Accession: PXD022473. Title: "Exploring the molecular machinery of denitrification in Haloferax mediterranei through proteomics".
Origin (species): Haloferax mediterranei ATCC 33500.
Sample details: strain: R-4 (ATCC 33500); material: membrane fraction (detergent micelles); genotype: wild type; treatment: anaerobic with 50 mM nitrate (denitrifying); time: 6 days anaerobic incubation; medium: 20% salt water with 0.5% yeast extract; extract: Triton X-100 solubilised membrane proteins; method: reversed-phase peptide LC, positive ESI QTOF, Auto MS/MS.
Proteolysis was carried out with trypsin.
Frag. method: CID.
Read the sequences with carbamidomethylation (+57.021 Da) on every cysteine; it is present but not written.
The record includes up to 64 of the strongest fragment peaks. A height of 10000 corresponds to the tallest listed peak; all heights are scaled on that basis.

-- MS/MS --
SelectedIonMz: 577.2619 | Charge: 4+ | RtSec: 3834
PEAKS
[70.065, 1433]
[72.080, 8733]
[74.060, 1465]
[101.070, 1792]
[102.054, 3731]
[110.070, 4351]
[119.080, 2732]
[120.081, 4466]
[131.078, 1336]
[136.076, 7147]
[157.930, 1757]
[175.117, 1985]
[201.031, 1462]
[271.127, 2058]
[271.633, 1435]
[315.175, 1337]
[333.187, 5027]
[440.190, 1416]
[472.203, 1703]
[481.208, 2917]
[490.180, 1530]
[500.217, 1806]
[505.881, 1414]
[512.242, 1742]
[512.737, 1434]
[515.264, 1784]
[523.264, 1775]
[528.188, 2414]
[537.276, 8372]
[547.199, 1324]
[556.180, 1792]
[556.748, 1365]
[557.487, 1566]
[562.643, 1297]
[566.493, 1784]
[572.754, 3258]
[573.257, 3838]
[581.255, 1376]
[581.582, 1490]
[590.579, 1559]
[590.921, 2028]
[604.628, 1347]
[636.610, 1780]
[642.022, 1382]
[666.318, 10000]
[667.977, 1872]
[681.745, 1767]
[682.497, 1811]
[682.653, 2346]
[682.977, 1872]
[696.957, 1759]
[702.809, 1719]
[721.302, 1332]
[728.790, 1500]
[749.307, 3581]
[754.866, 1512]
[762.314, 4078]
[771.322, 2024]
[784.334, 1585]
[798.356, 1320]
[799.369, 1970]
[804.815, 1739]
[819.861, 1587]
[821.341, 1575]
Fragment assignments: 175.12: y1, 333.19: y3, 537.28: y5, 666.32: y6, 702.81: y13^2, 784.33: y14^2, 819.86: y15^2, 771.32: b14^2, 315.18: y3-18, 762.31: b14-18^2, 74.06: a1, 572.75: precursor-18^4, 72.08: imm V, 101.07: imm Q, 102.05: imm E, 110.07: imm H, 120.08: imm F, 136.08: imm Y
Peptide: TCHGIVAYDVQTGTVEGFSAR with a calcium ion in place of two protons (+37.947 Da); the site is not settled, probability 40%